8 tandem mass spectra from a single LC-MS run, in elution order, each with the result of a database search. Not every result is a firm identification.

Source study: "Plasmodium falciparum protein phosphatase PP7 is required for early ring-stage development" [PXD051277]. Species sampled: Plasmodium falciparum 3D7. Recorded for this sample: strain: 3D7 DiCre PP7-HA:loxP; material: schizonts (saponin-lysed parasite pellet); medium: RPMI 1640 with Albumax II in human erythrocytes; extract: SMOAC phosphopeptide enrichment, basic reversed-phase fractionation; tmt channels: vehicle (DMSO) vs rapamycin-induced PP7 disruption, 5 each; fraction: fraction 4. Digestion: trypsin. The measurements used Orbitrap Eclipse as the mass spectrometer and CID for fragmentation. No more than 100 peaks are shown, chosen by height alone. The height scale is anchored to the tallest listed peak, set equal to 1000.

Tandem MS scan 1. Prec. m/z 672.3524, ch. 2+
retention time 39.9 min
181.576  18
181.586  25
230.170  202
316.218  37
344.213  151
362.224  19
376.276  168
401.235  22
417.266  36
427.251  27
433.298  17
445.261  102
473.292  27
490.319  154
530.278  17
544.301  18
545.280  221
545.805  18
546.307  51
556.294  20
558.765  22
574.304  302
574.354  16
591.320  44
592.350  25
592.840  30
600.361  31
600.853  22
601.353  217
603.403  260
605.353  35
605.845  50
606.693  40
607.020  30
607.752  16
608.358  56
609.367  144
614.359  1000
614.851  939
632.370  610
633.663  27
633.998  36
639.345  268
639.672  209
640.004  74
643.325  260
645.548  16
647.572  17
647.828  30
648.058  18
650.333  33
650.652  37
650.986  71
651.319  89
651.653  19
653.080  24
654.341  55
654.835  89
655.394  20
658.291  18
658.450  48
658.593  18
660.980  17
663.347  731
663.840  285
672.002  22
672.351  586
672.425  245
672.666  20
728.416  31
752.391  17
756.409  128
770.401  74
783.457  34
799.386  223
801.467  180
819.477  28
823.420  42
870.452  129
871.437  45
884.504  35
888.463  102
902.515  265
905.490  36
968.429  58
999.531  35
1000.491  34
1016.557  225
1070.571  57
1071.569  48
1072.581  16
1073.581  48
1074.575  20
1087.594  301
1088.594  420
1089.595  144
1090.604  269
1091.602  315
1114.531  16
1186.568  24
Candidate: (tmt)-NTES(ph)LNK(tmt)
ID confidence: near certain
Annotation: tag ion 230.170, a1 316.218, b1 344.213, y1 376.276, y5-H3PO4(2+) 401.235, a2 417.266, b2-H2O 427.251, b2 445.261, y2-NH3 473.292, y2 490.319, a3 546.307, b3-H2O 556.294, b3 574.304, y3 603.403, b4-H3PO4 643.325, precursor-H2O(2+) 663.347, precursor-NH3(2+) 663.840, precursor(2+) 672.351, y4-H2O 752.391, b5-H3PO4 756.409, y4 770.401, y5-H3PO4 801.467, b6-H3PO4 870.452, y6-H3PO4 902.515, b6 968.429, y6 1000.491

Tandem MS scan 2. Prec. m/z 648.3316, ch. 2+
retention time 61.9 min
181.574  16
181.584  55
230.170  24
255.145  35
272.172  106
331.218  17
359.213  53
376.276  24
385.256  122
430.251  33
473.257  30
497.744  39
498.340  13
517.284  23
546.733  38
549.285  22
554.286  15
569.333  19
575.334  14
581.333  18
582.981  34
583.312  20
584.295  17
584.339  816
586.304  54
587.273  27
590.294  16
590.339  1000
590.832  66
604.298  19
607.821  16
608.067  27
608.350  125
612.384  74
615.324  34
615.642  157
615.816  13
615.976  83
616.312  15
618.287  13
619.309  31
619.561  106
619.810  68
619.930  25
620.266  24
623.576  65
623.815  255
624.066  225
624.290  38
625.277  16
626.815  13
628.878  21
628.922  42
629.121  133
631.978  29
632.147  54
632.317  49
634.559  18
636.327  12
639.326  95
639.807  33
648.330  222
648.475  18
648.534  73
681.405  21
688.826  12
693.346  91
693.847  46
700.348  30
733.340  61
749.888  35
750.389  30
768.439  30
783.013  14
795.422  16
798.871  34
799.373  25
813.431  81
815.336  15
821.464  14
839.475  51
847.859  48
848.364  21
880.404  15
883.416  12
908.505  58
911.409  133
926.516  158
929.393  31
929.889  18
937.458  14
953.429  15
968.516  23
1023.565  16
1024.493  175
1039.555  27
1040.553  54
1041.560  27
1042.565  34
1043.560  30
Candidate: (tmt)-EASS(ph)NILPR
ID confidence: near certain
Annotation: tag ion 230.170, y2-NH3 255.145, y2 272.172, a1 331.218, b1 359.213, y3 385.256, b2 430.251, y4 498.340, b3 517.284, b4-H3PO4 586.304, y5 612.384, precursor-H2O(2+) 639.326, precursor(2+) 648.330, y6-H3PO4 681.405, b5-H3PO4 700.348, y7-H3PO4 768.439, b6-H3PO4 813.431, y8-H3PO4 839.475, a6 883.416, b6 911.409, b7-H3PO4 926.516, y8 937.458, b8-H3PO4 1023.565, b7 1024.493

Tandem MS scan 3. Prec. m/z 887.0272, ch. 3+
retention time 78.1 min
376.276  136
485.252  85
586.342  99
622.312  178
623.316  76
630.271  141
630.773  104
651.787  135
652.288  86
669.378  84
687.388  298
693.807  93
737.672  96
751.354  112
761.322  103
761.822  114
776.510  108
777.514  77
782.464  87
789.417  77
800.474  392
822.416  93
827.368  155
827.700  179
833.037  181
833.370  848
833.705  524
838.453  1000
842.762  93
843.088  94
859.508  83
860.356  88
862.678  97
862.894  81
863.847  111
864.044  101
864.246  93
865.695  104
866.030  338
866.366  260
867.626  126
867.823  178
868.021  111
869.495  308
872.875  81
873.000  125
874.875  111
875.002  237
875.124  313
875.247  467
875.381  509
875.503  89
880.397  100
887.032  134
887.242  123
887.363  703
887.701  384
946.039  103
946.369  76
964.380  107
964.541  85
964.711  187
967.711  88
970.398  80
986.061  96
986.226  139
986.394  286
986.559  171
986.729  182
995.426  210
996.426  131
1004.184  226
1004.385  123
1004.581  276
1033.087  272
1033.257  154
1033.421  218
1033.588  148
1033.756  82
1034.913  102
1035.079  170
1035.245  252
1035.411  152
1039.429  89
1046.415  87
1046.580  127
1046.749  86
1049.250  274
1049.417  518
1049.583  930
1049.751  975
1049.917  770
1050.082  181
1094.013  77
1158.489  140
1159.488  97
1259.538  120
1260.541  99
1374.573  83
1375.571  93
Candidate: (tmt)-LHM(ox)NDS(ph)DFDTYDEEHFYR
ID confidence: very likely
Annotation: y3 485.252, y4 622.312, y4 M+1 623.316, y9(2+) 630.271, y9(2+) M+1 630.773, b9-H3PO4(2+) 651.787, b9-H3PO4(2+) M+1 652.288, y5 751.354, y11(2+) 761.322, y11(2+) M+1 761.822, precursor-CH4SO(3+) 865.695, y6 880.397, precursor(3+) 887.032, y7 995.426, y7 M+1 996.426, y8 1158.489, y8 M+1 1159.488, y9 1259.538, y9 M+1 1260.541, y10 1374.573, y10 M+1 1375.571

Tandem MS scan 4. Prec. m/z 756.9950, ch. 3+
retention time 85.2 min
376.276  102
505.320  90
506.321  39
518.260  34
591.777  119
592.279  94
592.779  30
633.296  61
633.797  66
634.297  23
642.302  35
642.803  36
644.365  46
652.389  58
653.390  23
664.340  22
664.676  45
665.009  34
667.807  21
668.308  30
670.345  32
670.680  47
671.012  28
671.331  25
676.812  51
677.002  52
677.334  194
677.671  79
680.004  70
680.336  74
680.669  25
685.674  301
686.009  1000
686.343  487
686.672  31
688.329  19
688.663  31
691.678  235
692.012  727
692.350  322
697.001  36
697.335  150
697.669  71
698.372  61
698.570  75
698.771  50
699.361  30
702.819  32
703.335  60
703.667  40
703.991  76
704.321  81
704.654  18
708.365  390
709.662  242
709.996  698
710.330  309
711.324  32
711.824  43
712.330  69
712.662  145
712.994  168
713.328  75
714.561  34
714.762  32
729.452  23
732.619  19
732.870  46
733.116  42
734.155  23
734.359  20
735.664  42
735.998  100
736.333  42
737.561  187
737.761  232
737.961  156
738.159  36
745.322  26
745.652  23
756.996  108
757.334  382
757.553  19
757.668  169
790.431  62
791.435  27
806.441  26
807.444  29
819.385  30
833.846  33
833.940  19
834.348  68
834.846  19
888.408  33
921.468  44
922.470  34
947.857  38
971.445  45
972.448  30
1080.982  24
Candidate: (tmt)-LYYHDNM(ox)TS(ph)S(ph)FEK(tmt)
ID confidence: likely
Lower-ranked matches: (tmt)-LYYHDNM(ox)T(ph)SS(ph)FEK(tmt) [long shot]
Annotation (first sequence): y1 376.276, y2 505.320, y2 M+1 506.321, b6(2+) 518.260, b7(2+) 591.777, b7(2+) M+1 592.279, b7(2+) M+2 592.779, b8-H2O(2+) 633.296, b8-H2O(2+) M+1 633.797, b8-H2O(2+) M+2 634.297, b8(2+) 642.302, b8(2+) M+1 642.803, y3 652.389, y3 M+1 653.390, b9-H3PO4(2+) 676.812, precursor-CH4SO(3+) 735.664, precursor-CH4SO(3+) M+1 735.998, precursor-CH4SO(3+) M+2 736.333, precursor(3+) 756.996, b4 806.441, y4 819.385, b11-H3PO4(2+) 833.846, y5-H3PO4 888.408, b5 921.468, b5 M+1 922.470

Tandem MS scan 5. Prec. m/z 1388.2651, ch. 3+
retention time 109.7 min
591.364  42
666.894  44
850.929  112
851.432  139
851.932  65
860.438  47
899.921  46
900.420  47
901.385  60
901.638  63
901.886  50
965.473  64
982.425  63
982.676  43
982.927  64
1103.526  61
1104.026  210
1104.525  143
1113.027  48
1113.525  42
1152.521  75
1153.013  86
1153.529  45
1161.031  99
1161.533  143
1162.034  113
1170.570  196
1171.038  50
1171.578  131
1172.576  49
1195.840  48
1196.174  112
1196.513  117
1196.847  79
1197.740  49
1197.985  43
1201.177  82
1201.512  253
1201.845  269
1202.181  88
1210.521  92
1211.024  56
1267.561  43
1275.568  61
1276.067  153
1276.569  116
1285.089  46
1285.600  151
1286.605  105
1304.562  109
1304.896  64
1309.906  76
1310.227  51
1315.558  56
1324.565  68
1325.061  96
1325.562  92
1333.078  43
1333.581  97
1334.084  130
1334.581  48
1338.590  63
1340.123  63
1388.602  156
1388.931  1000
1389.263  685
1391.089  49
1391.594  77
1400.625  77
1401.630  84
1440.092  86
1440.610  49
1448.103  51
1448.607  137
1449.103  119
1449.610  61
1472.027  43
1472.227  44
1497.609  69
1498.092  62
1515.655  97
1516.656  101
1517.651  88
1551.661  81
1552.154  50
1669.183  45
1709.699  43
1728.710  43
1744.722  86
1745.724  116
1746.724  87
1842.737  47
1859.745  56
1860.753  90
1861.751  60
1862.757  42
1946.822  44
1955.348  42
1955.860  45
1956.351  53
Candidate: (tmt)-ISYENEGHK(tmt)S(ph)DNEFDDNDDDDNMFEIC(cam)K(tmt)
ID confidence: likely
Lower-ranked matches: (tmt)-IS(ph)YENEGHK(tmt)SDNEFDDNDDDDNMFEIC(cam)K(tmt) [long shot]
Annotation (first sequence): b11-H3PO4(2+) 850.929, b11-H3PO4(2+) M+1 851.432, b11-H3PO4(2+) M+2 851.932, b11(2+) 899.921, b11(2+) M+1 900.420, b6 965.473, b15-H3PO4(2+) 1103.526, b15(2+) 1152.521, b15(2+) M+1 1153.013, b16-H3PO4(2+) 1161.031, b16-H3PO4(2+) M+1 1161.533, b16-H3PO4(2+) M+2 1162.034, y7 1170.570, y7 M+1 1171.578, y7 M+2 1172.576, b16-NH3(2+) 1201.512, b18-H3PO4(2+) 1275.568, b18-H3PO4(2+) M+1 1276.067, b18-H3PO4(2+) M+2 1276.569, y8 1285.600, y8 M+1 1286.605, b18-H2O(2+) 1315.558, b18(2+) 1324.565, b18(2+) M+1 1325.061, b18(2+) M+2 1325.562, b19-H3PO4(2+) 1333.078, b19-H3PO4(2+) M+1 1333.581, b19-H3PO4(2+) M+2 1334.084, b19-H3PO4(2+) M+3 1334.581, y9 1400.625, y9 M+1 1401.630, b21-H3PO4(2+) 1448.103, b21-H3PO4(2+) M+1 1448.607, b21-H3PO4(2+) M+2 1449.103, b21-H3PO4(2+) M+3 1449.610, y10 1515.655, y10 M+1 1516.656, y10 M+2 1517.651, y12 1744.722, y12 M+1 1745.724, y12 M+2 1746.724, y13-NH3 1842.737, y13 1859.745, y13 M+1 1860.753, y13 M+2 1861.751, y13 M+3 1862.757

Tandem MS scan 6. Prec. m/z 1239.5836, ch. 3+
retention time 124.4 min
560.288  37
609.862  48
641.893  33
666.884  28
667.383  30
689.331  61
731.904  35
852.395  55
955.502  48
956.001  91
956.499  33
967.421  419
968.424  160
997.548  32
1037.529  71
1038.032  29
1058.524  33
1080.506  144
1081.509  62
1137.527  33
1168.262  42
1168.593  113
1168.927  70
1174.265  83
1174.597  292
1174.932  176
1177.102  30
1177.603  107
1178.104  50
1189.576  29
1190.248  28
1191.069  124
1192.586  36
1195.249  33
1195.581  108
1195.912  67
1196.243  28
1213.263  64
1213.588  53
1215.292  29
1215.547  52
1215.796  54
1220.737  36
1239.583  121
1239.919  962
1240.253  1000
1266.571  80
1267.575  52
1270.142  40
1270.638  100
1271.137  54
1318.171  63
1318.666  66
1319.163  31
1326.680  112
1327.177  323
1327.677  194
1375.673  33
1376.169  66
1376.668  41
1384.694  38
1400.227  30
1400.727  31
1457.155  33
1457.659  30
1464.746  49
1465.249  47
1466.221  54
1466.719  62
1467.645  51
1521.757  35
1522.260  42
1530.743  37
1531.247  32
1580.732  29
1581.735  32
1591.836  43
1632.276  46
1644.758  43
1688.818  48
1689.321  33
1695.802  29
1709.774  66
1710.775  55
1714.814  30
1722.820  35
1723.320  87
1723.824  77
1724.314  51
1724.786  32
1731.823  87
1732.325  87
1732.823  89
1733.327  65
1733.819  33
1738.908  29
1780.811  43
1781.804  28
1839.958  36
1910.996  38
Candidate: (tmt)-SNEEYDIGESNIEATFEENNYLNK(tmt)LS(ph)R
ID confidence: near certain
Annotation: b3 560.288, y8-H3PO4(2+) 609.862, y9-H3PO4(2+) 666.884, y9-H3PO4(2+) M+1 667.383, b4 689.331, b5 852.395, y14-H3PO4(2+) 955.502, y14-H3PO4(2+) M+1 956.001, y14-H3PO4(2+) M+2 956.499, b6 967.421, b6 M+1 968.424, b7 1080.506, b7 M+1 1081.509, b8 1137.527, y18-H3PO4(2+) 1177.102, precursor(3+) 1239.583, b9 1266.571, b9 M+1 1267.575, y20-H3PO4(2+) 1270.142, y20-H3PO4(2+) M+1 1270.638, y20-H3PO4(2+) M+2 1271.137, y21-H3PO4(2+) 1326.680, y21-H3PO4(2+) M+1 1327.177, y21-H3PO4(2+) M+2 1327.677, y21(2+) 1375.673, y21(2+) M+1 1376.169, y21(2+) M+2 1376.668, b11 1467.645, b12 1580.732, b12 M+1 1581.735, y11 1688.818, b13 1709.774, b13 M+1 1710.775, b26-H3PO4(2+) 1722.820, b26-H3PO4(2+) M+1 1723.320, b26-H3PO4(2+) M+2 1723.824, b26-H3PO4(2+) M+3 1724.314, b14 1780.811, b14 M+1 1781.804

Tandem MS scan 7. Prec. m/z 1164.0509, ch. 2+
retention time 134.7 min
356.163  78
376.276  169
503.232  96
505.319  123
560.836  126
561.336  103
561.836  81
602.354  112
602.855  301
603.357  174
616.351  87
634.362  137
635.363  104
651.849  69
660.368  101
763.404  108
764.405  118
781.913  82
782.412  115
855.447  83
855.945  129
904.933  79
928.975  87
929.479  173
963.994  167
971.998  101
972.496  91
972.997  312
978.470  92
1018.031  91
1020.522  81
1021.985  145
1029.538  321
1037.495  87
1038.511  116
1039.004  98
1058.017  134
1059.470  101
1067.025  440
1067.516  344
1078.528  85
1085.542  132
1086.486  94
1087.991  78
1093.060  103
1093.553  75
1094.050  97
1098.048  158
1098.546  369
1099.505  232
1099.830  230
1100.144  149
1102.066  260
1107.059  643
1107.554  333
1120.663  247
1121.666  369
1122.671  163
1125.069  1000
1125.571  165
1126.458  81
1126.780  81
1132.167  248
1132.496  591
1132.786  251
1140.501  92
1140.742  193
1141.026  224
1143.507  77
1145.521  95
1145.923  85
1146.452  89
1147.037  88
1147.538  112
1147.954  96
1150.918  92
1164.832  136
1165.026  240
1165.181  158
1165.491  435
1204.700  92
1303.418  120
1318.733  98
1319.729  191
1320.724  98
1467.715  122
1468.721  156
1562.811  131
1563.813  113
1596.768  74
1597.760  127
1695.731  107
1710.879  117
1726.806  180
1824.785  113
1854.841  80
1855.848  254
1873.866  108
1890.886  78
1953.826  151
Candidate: (ac)-MISFFNEDT(ph)K(tmt)EEEK(tmt)
ID confidence: very likely
Annotation: b3-H2O 356.163, y1 376.276, b4-H2O 503.232, y2 505.319, y3-H2O 616.351, y3 634.362, y3 M+1 635.363, y4 763.404, y12-H3PO4(2+) 971.998, y12-H3PO4(2+) M+1 972.496, y5 1120.663, y7-H3PO4 1318.733

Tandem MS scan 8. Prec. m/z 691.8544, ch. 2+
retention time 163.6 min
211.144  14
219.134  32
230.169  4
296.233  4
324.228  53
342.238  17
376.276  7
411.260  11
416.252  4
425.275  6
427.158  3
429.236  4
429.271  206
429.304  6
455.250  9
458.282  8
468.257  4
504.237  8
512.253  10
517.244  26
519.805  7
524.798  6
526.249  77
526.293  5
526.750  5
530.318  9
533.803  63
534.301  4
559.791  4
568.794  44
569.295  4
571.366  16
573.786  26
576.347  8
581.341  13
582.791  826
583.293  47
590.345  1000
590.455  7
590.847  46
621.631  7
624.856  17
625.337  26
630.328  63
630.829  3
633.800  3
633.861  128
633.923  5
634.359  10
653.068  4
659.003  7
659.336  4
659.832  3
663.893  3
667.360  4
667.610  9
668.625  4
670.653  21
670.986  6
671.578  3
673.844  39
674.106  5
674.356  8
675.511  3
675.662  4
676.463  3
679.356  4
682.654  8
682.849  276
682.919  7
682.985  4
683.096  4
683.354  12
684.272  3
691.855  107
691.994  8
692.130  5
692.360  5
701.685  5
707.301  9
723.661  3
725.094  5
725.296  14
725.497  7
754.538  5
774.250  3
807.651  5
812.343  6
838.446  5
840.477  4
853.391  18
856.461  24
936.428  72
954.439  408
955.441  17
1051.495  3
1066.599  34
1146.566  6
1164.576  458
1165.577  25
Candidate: (tmt)-IDLS(ph)DTPLLS
ID confidence: very likely
Annotation: y2 219.134, tag ion 230.169, PLL internal 324.228, y4-H2O 411.260, TPLL internal 425.275, y4 429.271, b2 458.282, y5 530.318, b3 571.366, precursor-H2O(2+) 682.849, precursor(2+) 691.855, precursor(2+) M+1 692.360, y7 812.343, b5 853.391, b6-H3PO4 856.461, b6-H2O 936.428, b6 954.439, b6 M+1 955.441, b7 1051.495, b8-H3PO4 1066.599, b8-H2O 1146.566, b8 1164.576, b8 M+1 1165.577